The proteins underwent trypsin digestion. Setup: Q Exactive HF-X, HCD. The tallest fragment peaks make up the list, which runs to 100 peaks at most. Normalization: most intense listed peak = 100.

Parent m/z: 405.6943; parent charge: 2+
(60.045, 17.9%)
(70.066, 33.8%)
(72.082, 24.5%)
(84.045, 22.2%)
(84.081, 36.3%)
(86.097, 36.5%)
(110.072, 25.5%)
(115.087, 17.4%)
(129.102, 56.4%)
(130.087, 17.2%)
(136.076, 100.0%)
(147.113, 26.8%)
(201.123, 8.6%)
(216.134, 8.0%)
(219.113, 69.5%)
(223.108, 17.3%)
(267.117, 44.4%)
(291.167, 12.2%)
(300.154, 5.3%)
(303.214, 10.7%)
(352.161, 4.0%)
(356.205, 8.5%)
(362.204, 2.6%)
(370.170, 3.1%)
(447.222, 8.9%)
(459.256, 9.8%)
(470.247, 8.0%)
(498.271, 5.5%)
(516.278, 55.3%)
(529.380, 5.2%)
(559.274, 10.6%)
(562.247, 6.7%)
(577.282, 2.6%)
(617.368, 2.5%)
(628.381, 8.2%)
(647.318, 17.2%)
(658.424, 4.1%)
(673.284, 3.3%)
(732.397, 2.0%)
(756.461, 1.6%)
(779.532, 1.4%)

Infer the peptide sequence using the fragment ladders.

The neutral mass is 809.374 Da for the 2+ precursor at m/z 405.6943.

Reading from the C-terminal end, the y series starts at water plus a proton (19.018):
y1 147.113: +128.095 = K
y3 291.167: +144.054 = a gap, perhaps G + S
y4 362.204: +71.037 = A
y5 459.256: +97.052 = P
y6 516.278: +57.022 = G
y7 647.318: +131.040 = M
MH+ - last y ion: 163.06 = Y

That gives YMGPA[144.054]K; these steps do not settle the rest.

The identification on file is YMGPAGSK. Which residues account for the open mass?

144.054: GS, 144.053 by calculation
The peptide's calculated mass is 809.374 Da.

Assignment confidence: 99%
Explained peaks: Imm-S = 60.045; Imm-P = 70.066; Imm-K-NH3 = 84.081; y1-H2O+ = 129.102; y1-NH3+ = 130.087; Imm-Y = 136.076; y1+ = 147.113; y2-H2O+ = 216.134; a2+ = 267.117; y3+ = 291.167; y4+ = 362.204; y5+ = 459.256; y6-H2O+ = 498.271; y6+ = 516.278; y7+ = 647.318
Likely also present: RAQNSELRIK/3 at m/z 405.57, with b3+ = 356.205; b4+ = 470.247; y4+ = 529.380; y5+ = 658.424